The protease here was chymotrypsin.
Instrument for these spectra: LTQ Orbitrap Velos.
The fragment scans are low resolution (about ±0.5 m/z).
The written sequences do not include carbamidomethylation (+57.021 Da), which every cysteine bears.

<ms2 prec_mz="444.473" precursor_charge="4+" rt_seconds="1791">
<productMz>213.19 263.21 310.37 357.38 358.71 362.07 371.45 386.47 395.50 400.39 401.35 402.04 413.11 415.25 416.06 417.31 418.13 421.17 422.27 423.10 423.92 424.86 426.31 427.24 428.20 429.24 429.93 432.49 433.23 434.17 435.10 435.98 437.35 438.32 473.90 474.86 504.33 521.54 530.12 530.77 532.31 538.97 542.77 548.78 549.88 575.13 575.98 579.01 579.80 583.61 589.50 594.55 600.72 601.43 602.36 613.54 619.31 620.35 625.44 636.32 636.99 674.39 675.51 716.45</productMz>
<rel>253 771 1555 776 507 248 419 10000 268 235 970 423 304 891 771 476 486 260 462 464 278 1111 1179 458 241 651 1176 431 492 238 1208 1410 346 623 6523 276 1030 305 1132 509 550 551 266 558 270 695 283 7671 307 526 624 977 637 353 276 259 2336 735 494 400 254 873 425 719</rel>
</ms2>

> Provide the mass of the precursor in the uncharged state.
1773.863 Da [(m/z − 1.00728) × 4].

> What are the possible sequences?
KDLFDPIIEDRHGGY
P(correct): 0.99
Other contenders: none

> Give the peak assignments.
433.23 -> y4, 589.50 -> y5, 530.12 -> y9²⁺, 579.01 -> y10²⁺, 386.47 -> y10³⁺, 424.86 -> y11³⁺, 357.38 -> b3, 504.33 -> b4, 619.31 -> b5, 716.45 -> b6, 310.37 -> b5²⁺ or y8-H2O³⁺, 415.25 -> b7²⁺ or y4-H2O, 473.90 -> y8²⁺ or y12³⁺, 620.35 -> b5 M+1

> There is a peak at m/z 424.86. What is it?
It is y11³⁺ at m/z 424.86: the last 11 residues (DPIIEDRHGGY), charge 3+.

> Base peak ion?
m/z 386.47 is labelled y10³⁺, which refers to the last 10 residues (PIIEDRHGGY), charge 3+.

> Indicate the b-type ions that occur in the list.
b3, b4, b5 and b6.